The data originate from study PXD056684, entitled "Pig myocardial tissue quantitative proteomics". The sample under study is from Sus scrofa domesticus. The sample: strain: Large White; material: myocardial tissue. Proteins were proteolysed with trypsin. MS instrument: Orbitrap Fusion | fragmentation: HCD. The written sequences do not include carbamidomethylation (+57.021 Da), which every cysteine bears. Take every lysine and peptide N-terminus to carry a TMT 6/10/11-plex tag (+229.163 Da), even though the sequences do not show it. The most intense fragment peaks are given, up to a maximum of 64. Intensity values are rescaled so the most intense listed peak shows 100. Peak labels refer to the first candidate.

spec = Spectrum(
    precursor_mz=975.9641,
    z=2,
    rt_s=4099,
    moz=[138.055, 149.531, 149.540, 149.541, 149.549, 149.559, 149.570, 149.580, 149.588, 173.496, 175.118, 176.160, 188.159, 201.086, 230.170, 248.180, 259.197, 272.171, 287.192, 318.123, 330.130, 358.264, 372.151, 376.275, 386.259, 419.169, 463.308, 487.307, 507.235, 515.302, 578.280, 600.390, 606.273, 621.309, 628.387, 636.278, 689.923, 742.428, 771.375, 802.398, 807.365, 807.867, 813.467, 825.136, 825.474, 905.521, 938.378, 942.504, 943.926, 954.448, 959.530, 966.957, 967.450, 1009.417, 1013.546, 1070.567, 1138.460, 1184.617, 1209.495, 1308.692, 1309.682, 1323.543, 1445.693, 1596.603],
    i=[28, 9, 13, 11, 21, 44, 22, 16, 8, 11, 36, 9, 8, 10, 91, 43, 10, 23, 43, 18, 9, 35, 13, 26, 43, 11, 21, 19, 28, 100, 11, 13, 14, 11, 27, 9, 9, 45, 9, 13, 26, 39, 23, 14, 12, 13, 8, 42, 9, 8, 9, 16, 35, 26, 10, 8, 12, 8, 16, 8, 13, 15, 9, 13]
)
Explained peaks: 175.118 y1, 201.086 AE internal, 230.170 tag ion, 259.197 a1, 287.192 b1, 318.123 y2-NH3, 358.264 a2, 372.151 EAGN internal, 386.259 b2, 419.169 y3-NH3, 487.307 a3, 507.235 y4, 515.302 b3, 600.390 a4, 628.387 b4, 636.278 y5, 742.428 b5, 813.467 b6, 938.378 y8, 942.504 b7, 966.957 precursor-H2O^2, 967.450 precursor-NH3^2, 1009.417 y9, 1013.546 b8, 1070.567 b9, 1138.460 y10, 1184.617 b10, 1209.495 y11, 1323.543 y12
Leading candidate: GVEINAEAGNMEATCR - very high
Modifications: only the fixed ones
Molecular formula: C75[13C]4H132N23[15N]O29S2
Precursor error: -0.1 ppm
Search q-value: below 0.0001
Measured neutral mass: 1949.914 Da
Residues whose order the peaks leave open: A13-C15